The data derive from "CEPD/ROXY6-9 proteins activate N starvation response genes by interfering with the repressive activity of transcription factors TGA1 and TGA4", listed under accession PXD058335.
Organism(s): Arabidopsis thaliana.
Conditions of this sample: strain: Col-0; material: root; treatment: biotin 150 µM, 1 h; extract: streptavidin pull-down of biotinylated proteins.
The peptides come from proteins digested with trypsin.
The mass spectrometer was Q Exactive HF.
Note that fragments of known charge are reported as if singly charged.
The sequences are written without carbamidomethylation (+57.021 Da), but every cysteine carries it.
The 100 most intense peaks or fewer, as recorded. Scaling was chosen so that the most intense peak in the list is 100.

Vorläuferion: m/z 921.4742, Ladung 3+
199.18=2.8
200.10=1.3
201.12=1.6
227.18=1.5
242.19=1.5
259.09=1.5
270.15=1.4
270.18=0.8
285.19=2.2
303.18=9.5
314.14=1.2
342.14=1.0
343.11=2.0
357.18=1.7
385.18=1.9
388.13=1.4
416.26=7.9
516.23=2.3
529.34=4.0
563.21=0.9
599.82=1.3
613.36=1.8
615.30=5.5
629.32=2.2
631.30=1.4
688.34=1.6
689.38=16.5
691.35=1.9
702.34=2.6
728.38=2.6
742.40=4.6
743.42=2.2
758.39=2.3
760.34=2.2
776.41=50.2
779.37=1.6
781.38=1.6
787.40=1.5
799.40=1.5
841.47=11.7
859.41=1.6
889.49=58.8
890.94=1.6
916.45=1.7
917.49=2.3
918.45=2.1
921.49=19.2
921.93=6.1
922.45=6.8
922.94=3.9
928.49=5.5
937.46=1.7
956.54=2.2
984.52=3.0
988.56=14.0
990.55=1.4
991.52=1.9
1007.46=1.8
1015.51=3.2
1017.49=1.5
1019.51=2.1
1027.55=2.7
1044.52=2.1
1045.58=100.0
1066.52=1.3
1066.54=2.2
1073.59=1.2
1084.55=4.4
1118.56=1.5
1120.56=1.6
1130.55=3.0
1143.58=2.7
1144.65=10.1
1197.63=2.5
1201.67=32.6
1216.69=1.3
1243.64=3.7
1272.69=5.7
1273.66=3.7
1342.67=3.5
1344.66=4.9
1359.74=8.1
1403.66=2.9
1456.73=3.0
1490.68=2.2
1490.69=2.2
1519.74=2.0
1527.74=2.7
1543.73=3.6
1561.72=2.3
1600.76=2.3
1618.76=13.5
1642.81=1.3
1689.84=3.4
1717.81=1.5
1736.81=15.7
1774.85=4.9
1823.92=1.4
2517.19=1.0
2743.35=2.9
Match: ILKEEEVSSS(+27.99)LCSAGVGVISCIIQR
Chance of being right: 0.70
Lower-ranked matches: ILKEEEVSS(+27.99)SLCSAGVGVISCIIQR, 0.20
Neutral mass: 2761.401 Da
Peaks accounted for (first sequence): {"1045.58": "y9", "889.49": "y7", "776.41": "y6", "1201.67": "y11", "689.38": "y5", "988.56": "y8", "1618.76": "b15", "841.47": "b7", "1144.65": "y10", "303.18": "y2", "1359.74": "y13", "416.26": "y3", "1272.69": "y12", "928.49": "b8", "1774.85": "b17", "742.40": "b6", "529.34": "y4", "1243.64": "b11", "1543.73": "b14-H2O", "1689.84": "a16", "1015.51": "b9", "1130.55": "b10", "1403.66": "b12", "199.18": "a2", "702.34": "b12 2+", "1561.72": "b14", "1600.76": "b15-H2O", "758.39": "y6-H2O", "516.23": "int(KEEE)", "1490.69": "b13", "613.36": "b5", "937.46": "b18 2+", "201.12": "int(IS)", "859.41": "b16 2+", "781.38": "b14 2+", "259.09": "int(EE)", "1717.81": "b16", "242.19": "int(LK)", "227.18": "b2", "388.13": "int(EEE)", "1066.52": "y20-H2O 2+", "270.18": "int(GVI)"}